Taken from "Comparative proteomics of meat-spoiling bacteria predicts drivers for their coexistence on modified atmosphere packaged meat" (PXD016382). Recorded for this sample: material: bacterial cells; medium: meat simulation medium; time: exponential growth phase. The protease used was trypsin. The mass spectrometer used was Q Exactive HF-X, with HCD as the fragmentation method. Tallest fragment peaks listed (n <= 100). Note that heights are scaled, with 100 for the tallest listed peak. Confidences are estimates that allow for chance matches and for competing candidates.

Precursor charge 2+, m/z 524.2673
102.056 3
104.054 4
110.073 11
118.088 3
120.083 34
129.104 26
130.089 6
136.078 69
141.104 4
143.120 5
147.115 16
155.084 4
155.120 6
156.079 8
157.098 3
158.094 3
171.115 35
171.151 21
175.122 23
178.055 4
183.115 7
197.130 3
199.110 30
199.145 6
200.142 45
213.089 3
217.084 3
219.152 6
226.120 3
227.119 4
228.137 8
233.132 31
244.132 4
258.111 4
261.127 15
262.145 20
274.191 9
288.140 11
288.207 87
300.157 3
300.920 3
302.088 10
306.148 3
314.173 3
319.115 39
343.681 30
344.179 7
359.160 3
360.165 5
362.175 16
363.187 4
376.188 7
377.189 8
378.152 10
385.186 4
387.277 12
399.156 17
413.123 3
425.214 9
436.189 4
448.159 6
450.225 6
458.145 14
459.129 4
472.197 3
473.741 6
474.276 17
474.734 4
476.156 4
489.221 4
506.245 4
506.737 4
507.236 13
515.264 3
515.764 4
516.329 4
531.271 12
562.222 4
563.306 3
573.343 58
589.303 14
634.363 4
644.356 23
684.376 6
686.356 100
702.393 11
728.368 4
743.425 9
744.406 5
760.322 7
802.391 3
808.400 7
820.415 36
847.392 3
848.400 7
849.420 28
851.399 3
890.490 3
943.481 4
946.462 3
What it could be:
1. TPYPDADIR - 0.99
Modified residues: none
Formula: C46H70N12O16
Calculated mass: 1046.5033 Da
Precursor error: +16.0 ppm
Bonds covered: 7 of 8
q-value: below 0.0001
Observed mass: 1046.520 Da
Annotation:
mz,ion
136.078,immonium Y
158.094,y_1-NH3
171.115,a_2
175.122,y_1
199.110,b_2
288.207,y_2
300.157,internal-ADI
343.681,y_6++
362.175,b_3
399.156,internal-PDAD
425.214,y_7++
473.741,y_8++
474.276,y_4
515.264,precursor-H2O++
515.764,precursor-H2O++ iso1
589.303,y_5
686.356,y_6
760.322,b_7
849.420,y_7
Probable co-eluting peptide: GTFVINQNR (2+), giving b_3 306.148, y_4 531.271, y_5 644.356, y_6 743.425, y_7 890.490